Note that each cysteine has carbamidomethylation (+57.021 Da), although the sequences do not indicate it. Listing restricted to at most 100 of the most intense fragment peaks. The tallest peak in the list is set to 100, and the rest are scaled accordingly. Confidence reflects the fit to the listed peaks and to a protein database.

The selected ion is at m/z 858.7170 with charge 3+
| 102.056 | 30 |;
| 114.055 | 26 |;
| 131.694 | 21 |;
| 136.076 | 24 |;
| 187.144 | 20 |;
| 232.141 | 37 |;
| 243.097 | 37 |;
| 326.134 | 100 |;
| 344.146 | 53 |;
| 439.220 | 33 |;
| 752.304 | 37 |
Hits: {"[+42.0106]-AETLEFNDVYQEVK[+114.0429]GSM[+15.9949]NDGR": 0.90}
Chemical formula: C107H164N30O42S
Error: -1.9 ppm
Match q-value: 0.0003
Protein match: FACT complex subunit SSRP1 (SSRP1, Q08945)
Species: Homo sapiens
Order taken from the database: L4-K14, G15-D19, G20-R21
Fragment assignments: 232.141 is y_2, 752.304 is y_7, 114.055 is b_1, 243.097 is b_2, 344.146 is b_3, 326.134 is b_3-H2O, 439.220 is b_4-H2O, 102.056 is immonium E, 136.076 is immonium Y

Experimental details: organism=Homo sapiens. Experimental condition: strain: HCT116; material: cells; health: colon carcinoma; treatment: untreated; dose: 0 M; time: 0 min; extract: di-Gly peptide enrichment of TUBE-captured ubiquitylated proteins. The digestion used trypsin. Data acquired on Q Exactive.